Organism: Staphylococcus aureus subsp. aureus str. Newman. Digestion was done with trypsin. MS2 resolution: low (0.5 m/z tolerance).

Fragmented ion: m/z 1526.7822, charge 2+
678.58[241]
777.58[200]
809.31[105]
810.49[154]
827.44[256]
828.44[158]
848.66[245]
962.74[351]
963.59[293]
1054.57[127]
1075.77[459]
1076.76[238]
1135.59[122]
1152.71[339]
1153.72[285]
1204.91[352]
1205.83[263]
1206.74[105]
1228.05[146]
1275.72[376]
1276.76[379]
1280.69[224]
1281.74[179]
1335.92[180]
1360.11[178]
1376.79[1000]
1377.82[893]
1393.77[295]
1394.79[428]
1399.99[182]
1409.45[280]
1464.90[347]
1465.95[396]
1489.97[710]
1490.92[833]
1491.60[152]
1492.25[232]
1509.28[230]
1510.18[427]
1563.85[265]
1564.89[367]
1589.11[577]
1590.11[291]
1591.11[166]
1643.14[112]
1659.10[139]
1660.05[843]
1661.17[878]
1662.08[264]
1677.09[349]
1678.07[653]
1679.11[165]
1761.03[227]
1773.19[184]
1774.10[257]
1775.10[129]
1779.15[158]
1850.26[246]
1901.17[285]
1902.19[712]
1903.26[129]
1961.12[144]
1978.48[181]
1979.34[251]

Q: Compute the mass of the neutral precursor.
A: Mass (neutral) 3051.550 Da, computed as (m/z − 1.00728) × 2.

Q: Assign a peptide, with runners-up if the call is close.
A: VHETDTGSPEVQIAVLTAEINAVNEHLR(+10.01)
Match confidence: 0.99

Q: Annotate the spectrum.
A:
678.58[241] y5
777.58[200] y6
809.31[105] b8-H2O
810.49[154] unassigned
827.44[256] b8
828.44[158] b8 isotope
848.66[245] y7
962.74[351] y8
963.59[293] unassigned
1054.57[127] unassigned
1075.77[459] y9
1076.76[238] y9 isotope
1135.59[122] unassigned
1152.71[339] b11
1153.72[285] b11 isotope
1204.91[352] y10
1205.83[263] y10 isotope
1206.74[105] unassigned
1228.05[146] unassigned
1275.72[376] y11
1276.76[379] y11 isotope
1280.69[224] b12
1281.74[179] b12 isotope
1335.92[180] unassigned
1360.11[178] unassigned
1376.79[1000] y12
1377.82[893] y12 isotope
1393.77[295] b13
1394.79[428] unassigned
1399.99[182] unassigned
1409.45[280] unassigned
1464.90[347] b14
1465.95[396] b14 isotope
1489.97[710] y13
1490.92[833] unassigned
1491.60[152] unassigned
1492.25[232] unassigned
1509.28[230] unassigned
1510.18[427] unassigned
1563.85[265] b15
1564.89[367] unassigned
1589.11[577] y14
1590.11[291] y14 isotope
1591.11[166] unassigned
1643.14[112] y15-NH3
1659.10[139] b16-H2O
1660.05[843] y15
1661.17[878] y15 isotope
1662.08[264] unassigned
1677.09[349] b16
1678.07[653] unassigned
1679.11[165] unassigned
1761.03[227] b17-NH3
1773.19[184] y16
1774.10[257] unassigned
1775.10[129] unassigned
1779.15[158] unassigned
1850.26[246] unassigned
1901.17[285] y17
1902.19[712] unassigned
1903.26[129] unassigned
1961.12[144] b19-NH3
1978.48[181] unassigned
1979.34[251] unassigned

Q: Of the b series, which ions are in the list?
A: b8, b11, b12, b13, b14, b15 and b16.

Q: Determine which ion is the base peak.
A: You are looking at y12 at m/z 1376.79, which corresponds to the last 12 residues (TAEINAVNEHLR), charge 1+.

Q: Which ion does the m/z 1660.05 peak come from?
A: m/z 1660.05: y15, the last 15 residues (AVLTAEINAVNEHLR), charge 1+.

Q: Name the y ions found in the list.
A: y5, y6, y7, y8, y9, y10, y11, y12, y13, y14, y15, y16 and y17.